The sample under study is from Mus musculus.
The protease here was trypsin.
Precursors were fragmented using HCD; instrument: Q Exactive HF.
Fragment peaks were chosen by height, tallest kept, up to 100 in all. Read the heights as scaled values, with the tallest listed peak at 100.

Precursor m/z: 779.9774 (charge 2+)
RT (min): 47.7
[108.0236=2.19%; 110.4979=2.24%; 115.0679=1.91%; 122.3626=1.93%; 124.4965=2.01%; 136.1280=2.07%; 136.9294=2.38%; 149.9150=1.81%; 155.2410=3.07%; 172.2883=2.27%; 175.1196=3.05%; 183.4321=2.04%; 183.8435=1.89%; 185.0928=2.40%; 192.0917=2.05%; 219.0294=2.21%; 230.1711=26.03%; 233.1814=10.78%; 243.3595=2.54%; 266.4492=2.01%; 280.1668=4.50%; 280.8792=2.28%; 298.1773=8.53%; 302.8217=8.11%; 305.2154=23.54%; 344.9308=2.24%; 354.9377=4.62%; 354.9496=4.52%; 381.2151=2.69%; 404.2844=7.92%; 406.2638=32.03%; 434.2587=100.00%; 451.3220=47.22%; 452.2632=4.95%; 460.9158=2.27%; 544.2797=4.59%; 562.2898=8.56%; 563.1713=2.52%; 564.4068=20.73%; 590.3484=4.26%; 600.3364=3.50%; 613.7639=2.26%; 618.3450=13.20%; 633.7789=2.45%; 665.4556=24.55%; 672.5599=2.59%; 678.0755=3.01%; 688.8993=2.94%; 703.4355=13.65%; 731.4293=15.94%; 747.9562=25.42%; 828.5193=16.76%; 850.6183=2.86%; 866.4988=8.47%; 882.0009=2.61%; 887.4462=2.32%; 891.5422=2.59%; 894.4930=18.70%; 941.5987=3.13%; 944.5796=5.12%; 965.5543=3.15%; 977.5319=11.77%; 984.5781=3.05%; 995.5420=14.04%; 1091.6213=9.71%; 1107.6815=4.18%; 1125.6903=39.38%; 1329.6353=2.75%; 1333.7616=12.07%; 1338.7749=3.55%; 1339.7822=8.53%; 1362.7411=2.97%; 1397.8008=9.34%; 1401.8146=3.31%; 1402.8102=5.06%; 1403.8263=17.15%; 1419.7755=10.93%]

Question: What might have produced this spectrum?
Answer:
1) (tmtpro)-EPSLYTIK(tmtpro) 99%

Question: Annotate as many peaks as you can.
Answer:
451.3220: y1
564.4068: y2
665.4556: y3
828.5193: y4
941.5987: y5
1125.6903: y7
434.2587: b1
618.3450: b3
731.4293: b4
894.4930: b5
995.5420: b6
1107.6815: y7-H2O
600.3364: b3-H2O
977.5319: b6-H2O
406.2638: a1
590.3484: a3
703.4355: a4
866.4988: a5
185.0928: int(PS)
280.1668: int(PSL-H2O)
298.1773: int(PSL)
562.2898: int(PSLYT)
305.2154: tag ion

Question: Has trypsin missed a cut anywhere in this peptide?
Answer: No, none.